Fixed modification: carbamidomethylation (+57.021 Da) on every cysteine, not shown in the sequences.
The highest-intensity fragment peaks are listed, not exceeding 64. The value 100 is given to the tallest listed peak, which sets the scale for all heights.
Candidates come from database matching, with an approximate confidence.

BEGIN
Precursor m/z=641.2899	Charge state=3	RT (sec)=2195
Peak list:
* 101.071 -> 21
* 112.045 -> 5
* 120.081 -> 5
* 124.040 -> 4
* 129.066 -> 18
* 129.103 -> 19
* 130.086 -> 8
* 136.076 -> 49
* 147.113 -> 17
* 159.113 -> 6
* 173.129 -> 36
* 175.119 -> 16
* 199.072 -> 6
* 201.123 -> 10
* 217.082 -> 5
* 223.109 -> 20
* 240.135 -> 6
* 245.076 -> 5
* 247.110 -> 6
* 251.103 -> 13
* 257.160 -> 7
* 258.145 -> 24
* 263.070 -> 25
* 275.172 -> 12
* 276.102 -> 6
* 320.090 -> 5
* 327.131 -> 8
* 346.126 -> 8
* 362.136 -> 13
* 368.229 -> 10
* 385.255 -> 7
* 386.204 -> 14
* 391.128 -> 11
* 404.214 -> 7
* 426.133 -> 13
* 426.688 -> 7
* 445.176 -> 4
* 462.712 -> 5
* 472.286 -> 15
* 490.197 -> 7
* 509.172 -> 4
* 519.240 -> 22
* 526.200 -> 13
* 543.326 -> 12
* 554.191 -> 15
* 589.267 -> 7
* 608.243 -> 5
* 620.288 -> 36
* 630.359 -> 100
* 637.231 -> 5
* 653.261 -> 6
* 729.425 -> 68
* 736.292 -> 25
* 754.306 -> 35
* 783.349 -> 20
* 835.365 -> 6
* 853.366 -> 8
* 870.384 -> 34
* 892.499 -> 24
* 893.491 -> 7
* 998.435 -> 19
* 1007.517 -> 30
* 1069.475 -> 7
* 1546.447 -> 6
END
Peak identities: 136.08 = imm. Y; 173.13 = a2+; 620.29 = y5+; 754.31 = b7+; 870.38 = y7+; 736.29 = b7-H2O+; 263.07 = M[Oxidation]D internal; 258.15 = y2-NH3+; 519.24 = y4+; 101.07 = imm. Q; 223.11 = SY-CO internal; 783.35 = y6+; 129.10 = y1-H2O+; 998.44 = y9+; 129.07 = GA internal; 147.11 = y1+; 386.20 = y3-H2O+; 362.14 = VM[Oxidation]D internal; 251.10 = SY internal; 426.13 = M[Oxidation]DY internal; 275.17 = y2+; 201.12 = b2+; 130.09 = y1-NH3+; 346.13 = TDE internal; 426.69 = y7-H2O++; 1069.48 = y10+; 257.16 = y2-H2O+; 404.21 = y3+; 247.11 = VM[Oxidation] internal; 199.07 = TD-H2O internal; 835.37 = b8-H2O+; 217.08 = TD internal; 245.08 = DE internal; 608.24 = b5-H2O+; 445.18 = b4-H2O+
Suggested sequence: TVM[Oxidation]DYGAVAGASYTDEQK [0.99]
Elemental formula: C81H124N20O32S
Monoisotopic mass: 1920.8411 Da
Matched intensity: 58%
Bonds covered: 11 of 17
Residues the ladder does not order: T1-V2, M3-A7, G10-A11

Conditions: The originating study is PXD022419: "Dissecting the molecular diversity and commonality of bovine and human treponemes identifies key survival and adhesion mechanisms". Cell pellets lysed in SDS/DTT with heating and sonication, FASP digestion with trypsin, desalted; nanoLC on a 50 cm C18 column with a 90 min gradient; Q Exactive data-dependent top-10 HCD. Recorded for this sample: organism: Treponema pedis; material: cell pellet. Enzyme used for proteolysis: trypsin. Instrument for these spectra: Q Exactive.